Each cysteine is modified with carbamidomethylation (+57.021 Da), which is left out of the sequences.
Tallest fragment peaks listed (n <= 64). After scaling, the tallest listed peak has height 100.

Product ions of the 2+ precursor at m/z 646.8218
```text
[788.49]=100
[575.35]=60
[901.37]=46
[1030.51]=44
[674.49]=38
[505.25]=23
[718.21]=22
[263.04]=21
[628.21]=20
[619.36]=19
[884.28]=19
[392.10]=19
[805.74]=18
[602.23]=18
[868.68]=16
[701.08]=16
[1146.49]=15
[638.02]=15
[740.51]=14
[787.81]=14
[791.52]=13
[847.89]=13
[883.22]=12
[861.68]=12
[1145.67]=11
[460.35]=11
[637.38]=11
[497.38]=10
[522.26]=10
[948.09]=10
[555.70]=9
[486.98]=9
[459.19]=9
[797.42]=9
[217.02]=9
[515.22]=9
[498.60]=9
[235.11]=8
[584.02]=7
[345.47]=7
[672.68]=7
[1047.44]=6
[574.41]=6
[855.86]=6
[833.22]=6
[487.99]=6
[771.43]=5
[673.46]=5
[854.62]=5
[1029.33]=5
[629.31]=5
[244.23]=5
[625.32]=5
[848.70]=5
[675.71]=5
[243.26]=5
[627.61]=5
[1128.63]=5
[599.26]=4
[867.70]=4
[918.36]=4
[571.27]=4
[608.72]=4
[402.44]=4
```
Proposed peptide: FDELNVDDVVK [very strong, 99%]
Modifications: none
Monoisotopic mass: 1291.6296 Da
Error: -0.4 ppm
Bonds covered: 10 of 10
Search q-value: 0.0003
Source protein: 4-hydroxy-3-methylbut-2-enyl diphosphate reductase (ispH, A0A1F2PHE8)
Protein positions: 509-519
Neutral mass: 1291.629 Da
Annotated peaks: a2 235.11, b2 263.04, y3 345.47, b3 392.10, y4 460.35, b4 505.25, y5 575.35, b5-NH3 602.23, b5 619.36, parent-H2O++ 638.02, y6 674.49, b6 718.21, y7-NH3 771.43, y7 788.49, b7 833.22, y8 901.37, b9-H2O 1029.33, y9 1030.51, b9 1047.44, y10 1145.67, b10 1146.49

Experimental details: The study covers Acetobacterium wieringae and Anaerotignum neopropionicum DSM 3847. The sample: strain: Acetobacterium wieringae strain JM + Anaerotignum neopropionicum DSM 3847; material: cell pellet; treatment: carbon monoxide with 20 mM acetate; medium: basal medium with 1 mM formate, 0.1 g/L yeast extract, 20 mM acetate, CO/N2/CO2 (50:30:20) headspace; time: day 4; extract: SDS lysate, in-gel trypsin digest; fraction: gel slice 1. Peptides were generated by digestion with trypsin. The mass spectrometer used was LTQ Orbitrap, with CID as the fragmentation method. The fragment scans are low resolution (about ±0.5 m/z).